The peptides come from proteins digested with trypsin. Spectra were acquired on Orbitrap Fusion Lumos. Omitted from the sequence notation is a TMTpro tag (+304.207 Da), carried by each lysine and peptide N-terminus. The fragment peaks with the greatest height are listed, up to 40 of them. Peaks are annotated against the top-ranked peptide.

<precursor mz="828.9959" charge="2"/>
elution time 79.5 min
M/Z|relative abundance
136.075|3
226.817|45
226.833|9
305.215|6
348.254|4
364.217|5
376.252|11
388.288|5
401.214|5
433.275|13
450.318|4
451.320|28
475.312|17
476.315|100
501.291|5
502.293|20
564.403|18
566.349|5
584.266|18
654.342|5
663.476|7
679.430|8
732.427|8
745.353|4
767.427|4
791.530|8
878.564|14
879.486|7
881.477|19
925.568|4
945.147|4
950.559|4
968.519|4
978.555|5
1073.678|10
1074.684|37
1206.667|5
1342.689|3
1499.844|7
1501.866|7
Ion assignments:
* 451.32 = y(1) +K
* 566.35 = y(2) +D
* 679.43 = y(3) +I
* 925.57 = y(5) +FV
* 376.25 = b(1) +A
* 732.43 = b(4) +LQD
* 879.49 = b(5) +F
* 978.56 = b(6) +V
* 1206.67 = b(8) +ID
* 348.25 = a(1)
* 950.56 = a(6)
* 305.22 = intact tag
Peptide candidates:
1) ALQDFVIDK (99%)
Calculated mass: 1655.9744 Da
Precursor mass error: +1.7 ppm
Intensity explained: 19%
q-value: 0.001
Observed mass: 1655.977 Da
Further peaks fit a co-eluting peptide: EYGLNYVTWSSPVQGVPER (3+, m/z 829.10): y(3) 401.21, b(3) 654.34, b(4) 767.43, y(9) 968.52